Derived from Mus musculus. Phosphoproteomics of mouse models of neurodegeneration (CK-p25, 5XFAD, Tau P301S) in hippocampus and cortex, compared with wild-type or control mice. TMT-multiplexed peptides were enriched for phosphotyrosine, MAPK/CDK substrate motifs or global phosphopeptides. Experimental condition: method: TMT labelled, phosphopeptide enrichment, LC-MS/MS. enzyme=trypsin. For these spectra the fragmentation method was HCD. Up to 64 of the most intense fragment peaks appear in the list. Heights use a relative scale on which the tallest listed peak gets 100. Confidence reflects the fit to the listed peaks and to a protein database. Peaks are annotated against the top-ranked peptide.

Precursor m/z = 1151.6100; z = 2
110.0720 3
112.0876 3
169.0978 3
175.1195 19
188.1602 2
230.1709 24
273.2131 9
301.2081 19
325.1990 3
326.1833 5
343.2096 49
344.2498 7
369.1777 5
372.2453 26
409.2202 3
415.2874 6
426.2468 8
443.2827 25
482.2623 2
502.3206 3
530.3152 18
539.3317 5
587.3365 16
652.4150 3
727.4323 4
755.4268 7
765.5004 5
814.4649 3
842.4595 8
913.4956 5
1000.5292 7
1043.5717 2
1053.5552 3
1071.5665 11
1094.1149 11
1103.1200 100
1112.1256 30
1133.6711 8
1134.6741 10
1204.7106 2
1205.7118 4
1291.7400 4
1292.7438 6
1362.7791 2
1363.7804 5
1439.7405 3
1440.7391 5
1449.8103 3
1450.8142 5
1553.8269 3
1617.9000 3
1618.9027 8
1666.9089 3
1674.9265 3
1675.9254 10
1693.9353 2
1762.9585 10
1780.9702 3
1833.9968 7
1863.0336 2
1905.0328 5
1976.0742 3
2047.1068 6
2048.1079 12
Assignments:
immonium R-NH3	112.0876
internal-PA	169.0978
y1	175.1195
tag ion	230.1709
a1	273.2131
b1	301.2081
y3-H2O	325.1990
y3-NH3	326.1833
y3	343.2096
a2	344.2498
internal-PAAE	369.1777
b2	372.2453
a3	415.2874
y4-H3PO4	426.2468
b3	443.2827
internal-PAAEI	482.2623
a4	502.3206
b4	530.3152
y5-H3PO4	539.3317
b5	587.3365
y6-H3PO4	652.4150
a7	727.4323
b7	755.4268
y7-H3PO4	765.5004
a8	814.4649
b8	842.4595
b9	913.4956
b10	1000.5292
a11	1043.5717
b11-H2O	1053.5552
b11	1071.5665
y11-H3PO4	1133.6711
y11-H3PO4 M+1	1134.6741
y12-H3PO4	1204.7106
y13-H3PO4	1291.7400
y13-H3PO4 M+1	1292.7438
y14-H3PO4	1362.7791
b15	1439.7405
b15 M+1	1440.7391
y15-H3PO4	1449.8103
y17-H3PO4	1617.9000
y18-H3PO4	1674.9265
Peptide matches:
* [TMT6plex]-AAASGPASASAPAAEILLT[Phospho]PAR (99%)
Modifications: a TMT 6/10/11-plex tag on the N-terminus and phosphorylation on T19
Molecular formula: C94[13C]4H166N26[15N]O34P
Calculated mass: 2301.1933 Da
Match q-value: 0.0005
Neutral mass: 2301.205 Da